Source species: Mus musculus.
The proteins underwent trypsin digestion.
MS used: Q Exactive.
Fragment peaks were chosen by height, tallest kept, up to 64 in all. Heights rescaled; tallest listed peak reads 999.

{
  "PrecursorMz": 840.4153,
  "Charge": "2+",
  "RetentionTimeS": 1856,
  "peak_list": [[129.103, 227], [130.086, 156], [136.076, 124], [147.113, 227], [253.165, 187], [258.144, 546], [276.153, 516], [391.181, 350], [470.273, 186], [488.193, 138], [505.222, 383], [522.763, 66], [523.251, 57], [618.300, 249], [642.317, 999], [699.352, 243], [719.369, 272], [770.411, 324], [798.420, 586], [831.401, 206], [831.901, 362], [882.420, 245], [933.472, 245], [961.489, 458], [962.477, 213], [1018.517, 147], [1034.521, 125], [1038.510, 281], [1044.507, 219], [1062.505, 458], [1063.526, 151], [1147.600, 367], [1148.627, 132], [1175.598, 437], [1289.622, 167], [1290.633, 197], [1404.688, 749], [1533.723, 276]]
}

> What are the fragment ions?
147.11	y1+
276.15	y2+
391.18	y3+
505.22	y4+
618.30	y5+
719.37	y6+
882.42	y7+
1038.51	y9+
470.27	b4+
642.32	b6+
699.35	b7+
798.42	b8+
961.49	b9+
1062.51	b10+
1175.60	b11+
1404.69	b13+
1533.72	b14+
129.10	y1-H2O+
130.09	y1-NH3+
258.14	y2-H2O+
488.19	y4-NH3+
253.17	b2-NH3+
1044.51	b10-H2O+
522.76	b10-H2O++
523.25	b10-NH3++
770.41	a8+
933.47	a9+
1034.52	a10+
831.40	precursor-H2O++
831.90	precursor-NH3++
136.08	imm. Y

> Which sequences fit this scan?
- LRAEGDGVYTLNDEK | 99%

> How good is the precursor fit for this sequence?
Since the calculated m/z is 840.4154, the error works out to -0.1 ppm.